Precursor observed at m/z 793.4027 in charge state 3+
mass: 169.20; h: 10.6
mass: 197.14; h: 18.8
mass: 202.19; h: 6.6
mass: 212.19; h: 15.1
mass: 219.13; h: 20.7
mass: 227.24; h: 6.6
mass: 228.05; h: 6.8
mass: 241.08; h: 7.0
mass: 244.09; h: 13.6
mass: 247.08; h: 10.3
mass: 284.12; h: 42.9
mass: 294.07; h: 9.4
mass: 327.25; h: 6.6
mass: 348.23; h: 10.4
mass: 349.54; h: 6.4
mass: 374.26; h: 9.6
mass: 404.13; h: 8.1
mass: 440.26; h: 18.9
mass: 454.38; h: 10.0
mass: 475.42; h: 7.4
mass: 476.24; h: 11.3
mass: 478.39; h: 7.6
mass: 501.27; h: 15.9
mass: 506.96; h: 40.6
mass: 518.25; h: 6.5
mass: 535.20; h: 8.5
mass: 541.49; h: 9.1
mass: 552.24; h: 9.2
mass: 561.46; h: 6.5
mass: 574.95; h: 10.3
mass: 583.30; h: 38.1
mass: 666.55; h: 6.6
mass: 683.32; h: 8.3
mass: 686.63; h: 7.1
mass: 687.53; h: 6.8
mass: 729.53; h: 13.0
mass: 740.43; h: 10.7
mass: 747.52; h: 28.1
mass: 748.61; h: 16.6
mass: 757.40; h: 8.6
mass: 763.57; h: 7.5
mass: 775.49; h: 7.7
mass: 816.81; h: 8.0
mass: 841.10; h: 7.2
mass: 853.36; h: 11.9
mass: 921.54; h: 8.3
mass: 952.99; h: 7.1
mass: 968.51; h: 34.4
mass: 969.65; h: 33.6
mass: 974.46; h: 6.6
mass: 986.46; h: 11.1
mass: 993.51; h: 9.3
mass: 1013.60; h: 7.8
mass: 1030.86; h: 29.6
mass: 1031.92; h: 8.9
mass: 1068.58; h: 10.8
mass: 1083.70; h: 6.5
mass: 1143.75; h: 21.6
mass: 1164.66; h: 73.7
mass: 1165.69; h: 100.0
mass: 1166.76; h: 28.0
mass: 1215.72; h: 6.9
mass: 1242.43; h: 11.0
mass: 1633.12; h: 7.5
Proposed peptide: M(ox)VTGALGTPADLAPVDVEFSFPK (99%)
Mods: oxidation on M1; Mass error: -0.5 ppm; Intensity explained: 36%; Bonds covered: 10 of 22; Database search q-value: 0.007; Source protein: Periaxin (Prx, O55103); Location: 140-162; Neutral mass: 2377.186 Da
Peak labels:
| m/z | ion |
|---|---|
| 244.09 | y2 |
| 478.39 | y4 |
| 853.36 | y7 |
| 968.51 | y8 |
| 1164.66 | y10 |
| 816.81 | y15²⁺ |
| 247.08 | b2 |
| 348.23 | b3 |
| 476.24 | b5 |
| 747.52 | b8 |
| 1143.75 | b12 |
| 763.57 | b16²⁺ |
| 227.24 | y2-NH3 |
| 729.53 | b8-H2O |
| 506.96 | b11-H2O²⁺ |
| 219.13 | a2 |
| 561.46 | a6 |
| 374.26 | y3-NH3 or b8²⁺ |
| 748.61 | b8 isotope |

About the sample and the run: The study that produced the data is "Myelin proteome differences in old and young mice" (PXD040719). Organism(s): Mus musculus. Enzyme used for proteolysis: trypsin. Instrument = Orbitrap Fusion Lumos; fragmentation = HCD. Low-resolution MS/MS; allow 0.5 m/z on fragment masses.